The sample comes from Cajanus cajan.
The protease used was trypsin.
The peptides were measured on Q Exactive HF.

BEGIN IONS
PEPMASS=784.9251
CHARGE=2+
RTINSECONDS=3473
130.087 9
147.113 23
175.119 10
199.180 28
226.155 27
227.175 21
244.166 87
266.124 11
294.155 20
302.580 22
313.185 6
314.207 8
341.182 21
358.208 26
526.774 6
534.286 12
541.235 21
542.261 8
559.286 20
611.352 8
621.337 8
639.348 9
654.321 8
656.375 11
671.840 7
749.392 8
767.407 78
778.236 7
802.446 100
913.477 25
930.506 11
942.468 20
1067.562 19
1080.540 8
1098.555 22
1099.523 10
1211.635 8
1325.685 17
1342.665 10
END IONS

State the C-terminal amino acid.
Lysine, i.e. K.

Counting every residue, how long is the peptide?
14 residues.

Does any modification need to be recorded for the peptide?
None to report.

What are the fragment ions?
y7: 802.446
y2: 244.166
b7: 767.407
a2: 199.180
y2-H2O: 226.155
y3: 358.208
y8-NH3: 913.477
y1: 147.113
b10: 1098.555
b2: 227.175
y3-NH3: 341.182
PSFLN internal: 559.286
y9: 1067.562
b12: 1325.685
y9++: 534.286
HQ internal: 266.124
y8: 930.506
y12: 1342.665
b6: 639.348
y1-NH3: 130.087
b3: 314.207
b6-H2O: 621.337
b10-H2O: 1080.540
a6: 611.352
b7-H2O: 749.392
b11: 1211.635
y12++: 671.840

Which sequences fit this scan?
LLSSTHQPSFLNPK
Confidence: high, 99%

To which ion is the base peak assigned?
Ion: y7. m/z: 802.446. Corresponds to the last 7 residues (PSFLNPK), charge 1+.